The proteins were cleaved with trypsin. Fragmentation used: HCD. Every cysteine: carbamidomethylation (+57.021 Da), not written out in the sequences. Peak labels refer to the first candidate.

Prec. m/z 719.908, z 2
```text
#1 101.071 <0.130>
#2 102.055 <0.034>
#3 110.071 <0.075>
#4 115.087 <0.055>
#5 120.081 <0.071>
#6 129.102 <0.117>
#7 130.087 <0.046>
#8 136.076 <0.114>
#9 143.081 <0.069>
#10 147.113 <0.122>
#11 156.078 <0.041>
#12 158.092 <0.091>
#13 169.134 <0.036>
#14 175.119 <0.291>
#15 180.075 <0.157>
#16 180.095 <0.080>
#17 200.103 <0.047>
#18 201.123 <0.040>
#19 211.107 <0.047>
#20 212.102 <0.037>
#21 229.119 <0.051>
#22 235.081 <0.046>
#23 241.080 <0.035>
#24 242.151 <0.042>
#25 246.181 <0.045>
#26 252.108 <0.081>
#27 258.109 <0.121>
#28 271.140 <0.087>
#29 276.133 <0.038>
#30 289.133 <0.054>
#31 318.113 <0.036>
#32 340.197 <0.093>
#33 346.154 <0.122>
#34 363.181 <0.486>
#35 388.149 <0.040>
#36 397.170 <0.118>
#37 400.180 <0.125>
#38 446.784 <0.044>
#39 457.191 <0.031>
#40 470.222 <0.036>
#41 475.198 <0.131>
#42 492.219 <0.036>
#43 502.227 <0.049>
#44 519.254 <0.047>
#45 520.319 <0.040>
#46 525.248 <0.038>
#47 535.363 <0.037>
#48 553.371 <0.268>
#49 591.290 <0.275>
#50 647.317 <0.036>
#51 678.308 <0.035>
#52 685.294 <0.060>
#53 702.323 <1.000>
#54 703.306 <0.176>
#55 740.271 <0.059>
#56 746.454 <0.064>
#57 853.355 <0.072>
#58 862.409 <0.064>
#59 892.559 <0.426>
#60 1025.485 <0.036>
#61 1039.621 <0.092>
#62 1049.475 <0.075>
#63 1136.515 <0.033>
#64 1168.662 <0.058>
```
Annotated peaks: imm(Q) (101.071); imm(E) (102.055); a2 (115.087); imm(F) (120.081); y1-H2O (129.102); y1-NH3 (130.087); b2 (143.081); y1 (147.113); y2 (246.181); b3 (271.140); PNK internal (340.197); b4 (400.180); y8^2 (446.784); QEFP internal (502.227); y9^2 (520.319); y5 (553.371); y8 (892.559); y9 (1039.621); y10 (1168.662)
Assignment: AAQEFPNKPPLVK
Posterior probability: 99%
Modifications: none
Monoisotopic mass: 1437.7980 Da
Matched intensity: 30%
Backbone bonds with an ion: 7 of 12
Precursor neutral mass: 1437.801 Da
Order not fixed by the main ion series: P6-K8, P9-L11